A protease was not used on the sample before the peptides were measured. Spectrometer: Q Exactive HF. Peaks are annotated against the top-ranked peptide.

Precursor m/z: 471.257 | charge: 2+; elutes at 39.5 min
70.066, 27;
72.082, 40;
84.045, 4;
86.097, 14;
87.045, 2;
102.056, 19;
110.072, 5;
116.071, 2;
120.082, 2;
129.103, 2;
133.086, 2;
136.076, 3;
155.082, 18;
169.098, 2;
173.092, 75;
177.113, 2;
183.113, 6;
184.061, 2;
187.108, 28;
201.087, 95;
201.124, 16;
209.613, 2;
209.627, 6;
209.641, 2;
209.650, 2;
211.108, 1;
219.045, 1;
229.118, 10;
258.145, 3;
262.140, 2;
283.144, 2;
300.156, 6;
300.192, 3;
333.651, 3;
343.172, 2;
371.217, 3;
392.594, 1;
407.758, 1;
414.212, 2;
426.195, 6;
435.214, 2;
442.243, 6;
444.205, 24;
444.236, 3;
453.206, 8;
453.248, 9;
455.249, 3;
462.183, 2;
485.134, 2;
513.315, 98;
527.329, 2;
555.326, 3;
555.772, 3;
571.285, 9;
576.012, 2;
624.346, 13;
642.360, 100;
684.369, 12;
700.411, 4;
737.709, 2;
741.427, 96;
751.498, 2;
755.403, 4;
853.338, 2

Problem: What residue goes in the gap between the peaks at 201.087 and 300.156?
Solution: Observed 99.069, residue mass 99.068, matched to valine (V).

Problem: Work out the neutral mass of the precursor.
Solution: Neutral mass = 2 × (m/z − 1.00728) = 940.499 Da.

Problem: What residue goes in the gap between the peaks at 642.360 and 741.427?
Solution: The separation is 99.067, consistent with valine (V) at residue mass 99.068.

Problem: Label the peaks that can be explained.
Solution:
187.108  y2 +PA
300.192  y3 +L
513.315  y5 +GR
642.360  y6 +E
741.427  y7 +V
371.217  y7(2+)
201.087  b2 +AE
300.156  b3 +V
755.403  b7
169.098  y2-H2O
624.346  y6-H2O
173.092  a2
201.124  int. EV-CO
211.108  int. EV-H2O
229.118  int. EV
343.172  int. EGR
442.243  int. VEGR
70.066  Imm-P
72.082  Imm-V
84.045  Imm-E-H2O
86.097  Imm-L/I
102.056  Imm-E

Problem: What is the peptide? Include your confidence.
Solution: AEVEGRLPA, probability 0.99

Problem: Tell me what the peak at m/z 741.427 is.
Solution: The annotation at m/z 741.427 is y7, which stands for the last 7 residues (VEGRLPA), charge 1+.

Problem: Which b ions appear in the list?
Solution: b2, b3 and b7.

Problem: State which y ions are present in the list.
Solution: y2, y3, y5, y6 and y7.

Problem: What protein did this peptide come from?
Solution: Formin-binding protein 1 (FNBP1, Q96RU3), residues 480 to 488.